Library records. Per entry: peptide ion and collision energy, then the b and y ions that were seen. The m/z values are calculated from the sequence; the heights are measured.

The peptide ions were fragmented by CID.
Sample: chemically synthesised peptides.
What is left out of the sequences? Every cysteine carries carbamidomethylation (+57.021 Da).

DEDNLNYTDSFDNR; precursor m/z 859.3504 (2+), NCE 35
```
1131.470  1.00 [y9]
638.289  0.91 [y5]
1017.427  0.80 [y8]
753.316  0.54 [y6]
587.231  0.52 [b5]
701.274  0.26 [b6]
551.257  0.23 [y4]
404.189  0.22 [y3]
289.162  0.21 [y2]
737.316  0.21 [y12++]
1080.412  0.18 [b9]
1244.554  0.17 [y10]
965.385  0.16 [b8]
854.364  0.15 [y7]
474.147  0.11 [b4]
1429.539  0.09 [b12]
1167.444  0.07 [b10]
1314.512  0.07 [b11]
1358.597  0.07 [y11]
801.837  0.05 [y13++]
679.802  0.04 [y11++]
360.104  0.03 [b3]
1543.582  0.03 [b13]
864.337  0.02 [b7]
1473.624  0.02 [y12]
427.686  0.01 [y7++]
622.781  0.01 [y10++]
```

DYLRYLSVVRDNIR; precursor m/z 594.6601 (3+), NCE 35
```
690.867  1.00 [b11++]
747.889  0.62 [b12++]
804.431  0.50 [b13++]
402.246  0.37 [y3]
633.354  0.37 [b10++]
617.849  0.31 [y10++]
517.273  0.25 [y4]
456.235  0.19 [b7++]
536.317  0.19 [y9++]
479.775  0.12 [y8++]
548.283  0.12 [b4]
555.303  0.12 [b9++]
711.346  0.12 [b5]
752.441  0.12 [y12++]
911.462  0.12 [b7]
1010.531  0.12 [b8]
175.119  0.06 [y1]
279.098  0.06 [b2]
824.430  0.06 [b6]
833.973  0.06 [y13++]
```

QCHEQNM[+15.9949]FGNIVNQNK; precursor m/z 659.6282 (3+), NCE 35
```
602.326  1.00 [y5]
688.280  0.82 [b11++]
503.257  0.50 [y4]
631.737  0.48 [b10++]
737.814  0.41 [b12++]
886.474  0.36 [y8]
647.814  0.33 [y11++]
715.410  0.24 [y6]
915.886  0.23 [b15++]
574.716  0.21 [b9++]
829.453  0.21 [y7]
472.671  0.18 [b7++]
1033.542  0.16 [y9]
546.205  0.15 [b8++]
858.865  0.12 [b14++]
590.793  0.09 [y10++]
389.214  0.08 [y3]
794.835  0.08 [b13++]
517.275  0.07 [y9++]
261.156  0.05 [y2]
711.843  0.05 [y12++]
399.153  0.04 [b6++]
797.299  0.04 [b6]
844.894  0.04 [y14++]
944.335  0.04 [b7]
358.208  0.03 [y6++]
415.230  0.03 [y7++]
443.741  0.03 [y8++]
683.257  0.03 [b5]
426.155  0.02 [b3]
555.198  0.02 [b4]
776.365  0.02 [y13++]
924.909  0.02 [y15++]
1091.403  0.02 [b8]
1148.425  0.02 [b9]
342.132  0.01 [b5++]
```

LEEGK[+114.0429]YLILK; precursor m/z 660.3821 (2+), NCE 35
```
947.483  1.00 [b7]
530.787  0.53 [b8++]
1060.567  0.43 [b8]
948.588  0.42 [y7]
603.840  0.31 [y9++]
260.197  0.27 [y2]
474.797  0.25 [y7++]
373.281  0.19 [y3]
1077.630  0.13 [y8]
243.134  0.12 [b2]
1173.651  0.11 [b9]
539.319  0.08 [y8++]
649.428  0.07 [y5]
486.365  0.04 [y4]
372.177  0.02 [b3]
429.198  0.02 [b4]
834.399  0.02 [b6]
891.566  0.02 [y6]
587.329  0.01 [b9++]
671.336  0.01 [b5]
```

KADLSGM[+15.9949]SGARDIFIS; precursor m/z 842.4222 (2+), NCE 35
```
789.901  1.00 [b15++]
733.359  0.43 [b14++]
659.825  0.14 [b13++]
603.283  0.08 [b12++]
719.339  0.08 [b7]
1369.678  0.08 [y13]
1256.594  0.07 [y12]
965.505  0.05 [y9]
1205.558  0.05 [b12]
806.371  0.04 [b8]
1169.562  0.04 [y11]
315.166  0.03 [b3]
750.414  0.03 [y6]
878.473  0.03 [y8]
1318.642  0.03 [b13]
1484.705  0.03 [y14]
1555.742  0.03 [y15]
428.250  0.02 [b4]
515.282  0.02 [b5]
594.313  0.02 [y5]
778.375  0.02 [y15++]
821.452  0.02 [y7]
1090.531  0.02 [b11]
467.719  0.01 [b10++]
```

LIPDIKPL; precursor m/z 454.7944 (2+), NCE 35
```
341.710  1.00 [y6++]
682.413  0.67 [y6]
227.175  0.23 [b2]
389.247  0.01 [b7++]
```